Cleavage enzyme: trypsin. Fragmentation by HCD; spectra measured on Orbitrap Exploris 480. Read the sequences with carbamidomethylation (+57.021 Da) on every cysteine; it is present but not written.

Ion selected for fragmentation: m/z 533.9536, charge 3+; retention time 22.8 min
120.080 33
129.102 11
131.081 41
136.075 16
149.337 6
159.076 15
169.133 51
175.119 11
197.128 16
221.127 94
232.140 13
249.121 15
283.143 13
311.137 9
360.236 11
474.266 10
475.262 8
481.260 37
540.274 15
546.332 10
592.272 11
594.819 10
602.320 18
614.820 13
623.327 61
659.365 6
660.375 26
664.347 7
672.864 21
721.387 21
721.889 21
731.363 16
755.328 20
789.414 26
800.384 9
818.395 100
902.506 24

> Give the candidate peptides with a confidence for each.
SAPVGSAQIENSVGKR (99%)

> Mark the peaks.
mz,ion
131.081,a2+
159.076,b2+
175.119,y1+
360.236,y3+
481.260,y14+++
540.274,int. PVGSAQ
546.332,y5+
594.819,y11++
614.820,y12-NH3++
623.327,y12++
660.375,y6+
664.347,y13-NH3++
672.864,y13++
721.387,y14++
721.889,y14++ iso1
789.414,y7+
902.506,y8+